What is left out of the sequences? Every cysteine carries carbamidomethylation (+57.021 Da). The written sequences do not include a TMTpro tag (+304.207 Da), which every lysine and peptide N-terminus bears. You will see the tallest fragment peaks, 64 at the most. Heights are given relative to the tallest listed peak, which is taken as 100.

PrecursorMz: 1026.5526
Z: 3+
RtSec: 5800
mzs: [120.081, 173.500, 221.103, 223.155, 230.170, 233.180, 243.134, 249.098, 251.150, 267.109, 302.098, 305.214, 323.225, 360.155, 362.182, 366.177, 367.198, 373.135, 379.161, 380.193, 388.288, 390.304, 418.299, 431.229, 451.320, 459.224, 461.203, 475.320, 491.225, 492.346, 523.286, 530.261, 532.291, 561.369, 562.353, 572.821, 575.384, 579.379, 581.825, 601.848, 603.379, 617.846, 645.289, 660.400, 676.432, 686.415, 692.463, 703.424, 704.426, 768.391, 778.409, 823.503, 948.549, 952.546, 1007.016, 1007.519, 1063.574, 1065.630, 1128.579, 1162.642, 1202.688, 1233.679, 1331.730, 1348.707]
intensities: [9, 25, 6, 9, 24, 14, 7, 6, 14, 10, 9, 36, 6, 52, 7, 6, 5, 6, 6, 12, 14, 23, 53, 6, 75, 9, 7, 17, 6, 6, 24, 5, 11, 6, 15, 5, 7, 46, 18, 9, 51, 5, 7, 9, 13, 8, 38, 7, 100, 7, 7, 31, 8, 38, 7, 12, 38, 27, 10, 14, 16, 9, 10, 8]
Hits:
#1 LGQTPFDVADEGLVEHLEMLQK [high, 99%]
Intensity explained: 80%; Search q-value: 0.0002; Protein: Protein phosphatase 1 regulatory subunit (Ppp1r12b, A6ICC9); Location: 282-303; Species: Rattus norvegicus; Precursor neutral mass: 3076.636 Da; Stretches of unproven order: P5-F6, E11-V14
Assignments: {"120.081": "immonium F", "223.155": "internal-HL-CO", "243.134": "internal-LE", "249.098": "internal-EH-H2O", "251.150": "internal-HL", "267.109": "internal-EH", "302.098": "internal-DEG", "305.214": "cleaved tag", "360.155": "internal-PFD", "362.182": "internal-EHL-H2O", "366.177": "internal-VEH", "373.135": "internal-ADEG", "380.193": "internal-EHL", "390.304": "a(1)+", "418.299": "b(1)+", "451.320": "y(1)+", "459.224": "internal-PFDV", "461.203": "internal-TPFD", "475.320": "b(2)+", "530.261": "internal-PFDVA", "561.369": "y(2)-H2O+", "562.353": "y(2)-NH3+", "575.384": "a(3)+", "579.379": "y(2)+", "601.848": "y(7)++", "603.379": "b(3)+", "645.289": "internal-PFDVAD", "676.432": "a(4)+", "686.415": "b(4)-H2O+", "692.463": "y(3)+", "704.426": "b(4)+", "823.503": "y(4)+", "948.549": "b(6)+", "952.546": "y(5)+", "1007.016": "b(16)++", "1007.519": "b(16)++ iso1", "1063.574": "b(7)+", "1065.630": "y(6)+", "1162.642": "b(8)+", "1202.688": "y(7)+", "1233.679": "b(9)+", "1331.730": "y(8)+", "1348.707": "b(10)+"}

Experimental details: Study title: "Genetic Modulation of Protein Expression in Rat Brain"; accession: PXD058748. Source species: Rattus norvegicus. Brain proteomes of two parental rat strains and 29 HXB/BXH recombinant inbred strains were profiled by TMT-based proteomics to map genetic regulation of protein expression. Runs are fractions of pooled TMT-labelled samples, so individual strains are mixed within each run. Experimental condition: material: whole brain. Protein cleavage by trypsin. The instrument in this experiment was Orbitrap Fusion; ions were fragmented by HCD.